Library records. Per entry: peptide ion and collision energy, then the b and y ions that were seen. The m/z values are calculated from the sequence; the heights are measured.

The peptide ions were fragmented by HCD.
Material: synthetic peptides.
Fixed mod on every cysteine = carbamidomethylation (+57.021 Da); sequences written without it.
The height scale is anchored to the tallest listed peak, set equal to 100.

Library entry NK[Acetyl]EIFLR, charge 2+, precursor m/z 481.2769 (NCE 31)
BEGIN PEAKS
175.1190: 22 (y1)
285.1557: 42 (b2)
288.2030: 14 (y2)
414.1983: 12 (b3)
424.2554: 10 (y6++)
435.2714: 34 (y3)
527.2824: 1 (b4)
548.3555: 62 (y4)
677.3981: 100 (y5)
847.5036: 8 (y6)
END PEAKS

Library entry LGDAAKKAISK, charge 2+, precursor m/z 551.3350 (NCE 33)
BEGIN PEAKS
147.1128: 26 (y1)
171.1128: 17 (b2)
234.1448: 54 (y2)
286.1397: 41 (b3)
337.7316: 2 (y6++)
347.2289: 10 (y3)
357.1768: 11 (b4)
373.2502: 6 (y7++)
378.2242: 1 (b8++)
408.7687: 40 (y8++)
418.2660: 17 (y4)
428.2140: 12 (b5)
434.7662: 2 (b9++)
466.2822: 35 (y9++)
478.2822: 4 (b10++)
494.7929: 100 (y10++)
546.3610: 29 (y5)
556.3090: 7 (b6)
674.4559: 30 (y6)
684.4039: 9 (b7)
745.4930: 32 (y7)
755.4410: 32 (b8)
816.5302: 15 (y8)
868.5251: 30 (b9)
931.5571: 12 (y9)
955.5571: 10 (b10)
988.5786: 20 (y10)
END PEAKS

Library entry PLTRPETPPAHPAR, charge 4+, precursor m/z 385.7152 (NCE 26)
BEGIN PEAKS
172.1080: 13 (y3++)
175.1190: 13 (y1)
211.1441: 5 (b2)
234.6501: 2 (b4++)
240.6375: 12 (y4++)
246.1561: 6 (y2)
324.6824: 6 (y6++)
343.2088: 100 (y3)
373.2088: 27 (y7++)
398.2216: 14 (b7++)
399.8840: 3 (b11+++)
443.9056: 46 (y12+++)
446.7480: 19 (b8++)
480.2677: 16 (y4)
481.6003: 53 (y13+++)
495.2744: 11 (b9++)
530.7929: 14 (b10++)
551.3049: 11 (y5)
648.3576: 22 (y6)
665.3547: 2 (y12++)
745.4104: 4 (y7)
795.4359: 13 (b7)
1060.5786: 4 (b10)
END PEAKS